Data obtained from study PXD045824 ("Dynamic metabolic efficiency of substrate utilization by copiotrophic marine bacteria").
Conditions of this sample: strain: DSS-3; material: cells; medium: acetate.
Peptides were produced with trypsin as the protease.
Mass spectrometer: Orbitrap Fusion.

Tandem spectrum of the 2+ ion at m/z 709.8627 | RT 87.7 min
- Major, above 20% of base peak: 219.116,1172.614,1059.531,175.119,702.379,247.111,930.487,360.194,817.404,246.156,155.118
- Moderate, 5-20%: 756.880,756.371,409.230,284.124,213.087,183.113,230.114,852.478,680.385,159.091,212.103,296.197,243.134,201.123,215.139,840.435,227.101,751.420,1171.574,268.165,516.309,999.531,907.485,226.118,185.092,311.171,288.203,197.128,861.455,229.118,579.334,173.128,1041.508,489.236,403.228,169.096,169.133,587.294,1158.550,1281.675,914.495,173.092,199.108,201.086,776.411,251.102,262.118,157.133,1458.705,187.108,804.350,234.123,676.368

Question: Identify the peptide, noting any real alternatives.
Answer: M(+15.99)VLELDGEIVER
Confidence in the match: high, 99%

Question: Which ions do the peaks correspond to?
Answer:
175.119: y1
403.228: y3
516.309: y4
702.379: y6
817.404: y7
930.487: y8
1059.531: y9
1172.614: y10
247.111: b2
360.194: b3
489.236: b4
183.113: b2-CH4SO
296.197: b3-CH4SO
219.116: a2
201.123: int LD-CO
215.139: int LE-CO
229.118: int LD
243.134: int LE
Probable second peptide in the scan: AASVATGLATDGDFTATGLPHR, charge 3, m/z 710.36; its peaks: b3 230.114, y3 409.230, y5 579.334, y6 680.385, y7 751.420, y9 999.531, y14 1458.705